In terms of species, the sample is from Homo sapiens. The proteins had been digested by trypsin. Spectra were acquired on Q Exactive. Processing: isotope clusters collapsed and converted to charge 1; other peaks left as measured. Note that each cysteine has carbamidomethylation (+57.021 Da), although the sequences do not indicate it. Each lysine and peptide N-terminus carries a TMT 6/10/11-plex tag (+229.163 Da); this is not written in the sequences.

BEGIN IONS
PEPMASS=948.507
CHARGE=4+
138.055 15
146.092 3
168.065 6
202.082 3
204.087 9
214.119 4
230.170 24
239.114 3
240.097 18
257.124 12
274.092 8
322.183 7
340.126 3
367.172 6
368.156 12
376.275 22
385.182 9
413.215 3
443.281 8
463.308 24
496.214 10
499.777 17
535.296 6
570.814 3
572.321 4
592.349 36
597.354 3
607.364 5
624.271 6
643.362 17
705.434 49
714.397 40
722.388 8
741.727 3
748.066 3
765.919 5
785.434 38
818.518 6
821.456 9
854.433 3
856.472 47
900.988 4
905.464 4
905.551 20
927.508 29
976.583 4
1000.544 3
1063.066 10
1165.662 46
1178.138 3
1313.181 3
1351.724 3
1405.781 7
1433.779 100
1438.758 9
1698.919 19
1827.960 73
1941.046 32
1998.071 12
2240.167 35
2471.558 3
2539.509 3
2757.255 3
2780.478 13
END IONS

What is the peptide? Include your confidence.
TGQEYKPGNPPAEIGQNISSNSSASILESK 0.99

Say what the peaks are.
y1: 376.275
y2: 463.308
y3: 592.349
y4: 705.434
y5: 818.518
y6: 905.551
y7: 976.583
y11: 1351.724
y12: 1438.758
b6: 1165.662
b9: 1433.779
b10 2+: 765.919
b12: 1698.919
b13: 1827.960
b14: 1941.046
b15: 1998.071
b17: 2240.167
a9: 1405.781
int. SN: 202.082
int. IGQN: 413.215
cleaved tag: 230.170